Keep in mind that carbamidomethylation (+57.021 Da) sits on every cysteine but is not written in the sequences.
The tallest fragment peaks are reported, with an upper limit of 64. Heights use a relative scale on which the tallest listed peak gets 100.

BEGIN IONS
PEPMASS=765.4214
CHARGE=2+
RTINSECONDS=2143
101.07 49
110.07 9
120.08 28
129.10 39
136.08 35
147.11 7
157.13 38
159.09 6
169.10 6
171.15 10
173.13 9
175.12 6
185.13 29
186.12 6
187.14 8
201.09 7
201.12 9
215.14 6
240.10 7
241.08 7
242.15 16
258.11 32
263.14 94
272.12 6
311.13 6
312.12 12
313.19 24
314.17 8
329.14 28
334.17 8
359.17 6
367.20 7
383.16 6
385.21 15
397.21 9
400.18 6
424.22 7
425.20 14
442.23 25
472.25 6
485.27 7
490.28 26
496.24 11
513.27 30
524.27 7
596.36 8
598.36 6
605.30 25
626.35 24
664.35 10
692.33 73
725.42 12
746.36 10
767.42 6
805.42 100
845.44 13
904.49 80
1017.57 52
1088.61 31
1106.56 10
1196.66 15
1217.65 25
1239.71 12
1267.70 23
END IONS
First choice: ALQEALVLSDRAPF
Match probability: 99%
Next best: -
Modifications: none; Chemical formula: C69H112N18O21; Calculated monoisotopic mass: 1528.8249 Da; Mass error: +2.2 ppm; Cleavages seen: 11 of 13; Taxon: Homo sapiens; Neutral mass: 1528.828 Da; Order not fixed by the main ion series: A1-L2, P13-F14
Assigned peaks: [(101.07, "Q immonium"), (120.08, "F immonium"), (157.13, "a2+"), (169.10, "internal AP"), (173.13, "internal LS-CO"), (185.13, "b2+"), (201.09, "internal EA"), (201.12, "internal LS"), (240.10, "internal QE-H2O"), (242.15, "internal LQ"), (258.11, "internal QE"), (263.14, "y2+"), (311.13, "internal QEA-H2O"), (313.19, "b3+"), (329.14, "internal QEA"), (334.17, "y3+"), (359.17, "internal SDR"), (424.22, "b4-H2O+"), (425.20, "b4-NH3+"), (442.23, "b4+"), (472.25, "internal LSDR"), (485.27, "a5+"), (490.28, "y4+"), (496.24, "b5-NH3+"), (513.27, "b5+"), (598.36, "a6+"), (605.30, "y5+"), (626.35, "b6+"), (664.35, "y12-H2O++"), (692.33, "y6+"), (725.42, "b7+"), (805.42, "y7+"), (904.49, "y8+"), (1017.57, "y9+"), (1088.61, "y10+"), (1196.66, "b11+"), (1217.65, "y11+"), (1239.71, "a12+"), (1267.70, "b12+")]

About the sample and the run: The sample material stems from Homo sapiens. The data were collected using HCD fragmentation.